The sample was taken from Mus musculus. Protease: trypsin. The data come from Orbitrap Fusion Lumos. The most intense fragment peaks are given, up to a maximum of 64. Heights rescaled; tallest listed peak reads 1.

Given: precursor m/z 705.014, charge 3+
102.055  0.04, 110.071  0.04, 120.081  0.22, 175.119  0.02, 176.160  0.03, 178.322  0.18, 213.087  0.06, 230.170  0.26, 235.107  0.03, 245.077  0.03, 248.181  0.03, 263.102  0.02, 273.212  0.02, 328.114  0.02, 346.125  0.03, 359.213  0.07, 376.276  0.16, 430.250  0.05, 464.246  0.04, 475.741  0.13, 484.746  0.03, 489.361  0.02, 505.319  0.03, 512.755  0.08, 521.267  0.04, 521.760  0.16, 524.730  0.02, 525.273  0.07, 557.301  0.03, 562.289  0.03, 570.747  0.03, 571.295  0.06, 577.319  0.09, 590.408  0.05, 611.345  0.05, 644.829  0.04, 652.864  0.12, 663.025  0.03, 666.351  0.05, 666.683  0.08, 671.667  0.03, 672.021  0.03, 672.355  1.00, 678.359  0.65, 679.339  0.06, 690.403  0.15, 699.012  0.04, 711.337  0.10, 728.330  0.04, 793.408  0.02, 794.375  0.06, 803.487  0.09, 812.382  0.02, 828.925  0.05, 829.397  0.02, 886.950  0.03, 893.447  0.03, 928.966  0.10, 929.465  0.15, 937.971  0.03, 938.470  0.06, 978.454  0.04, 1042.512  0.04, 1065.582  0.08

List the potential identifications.
[+229.1629]-EAFLLFDRT[+79.9663]GEC[+45.9877]K[+229.1629] - 99%

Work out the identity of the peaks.
102.055 -> immonium E, 120.081 -> immonium F, 230.170 -> cleaved tag, 235.107 -> internal-FD-CO, 263.102 -> internal-FD, 359.213 -> b1, 376.276 -> y1, 430.250 -> b2, 475.741 -> y6-H3PO4^2, 524.730 -> y6^2, 525.273 -> y2, 577.319 -> b3, 611.345 -> b8^2, 652.864 -> b9-H3PO4^2, 672.355 -> precursor-H3PO4^3, 690.403 -> b4, 699.012 -> precursor-H2O^3, 711.337 -> y4, 793.408 -> y11-H3PO4^2, 794.375 -> y5-H3PO4, 803.487 -> b5, 828.925 -> y12-H3PO4^2, 1065.582 -> b7

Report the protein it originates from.
Myosin light chain 1/3, skeletal muscle isoform (Myl1, P05977), residues 51 to 63.

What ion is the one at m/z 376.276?
m/z 376.276 is due to y1, that is, the last residue (K), charge 1+.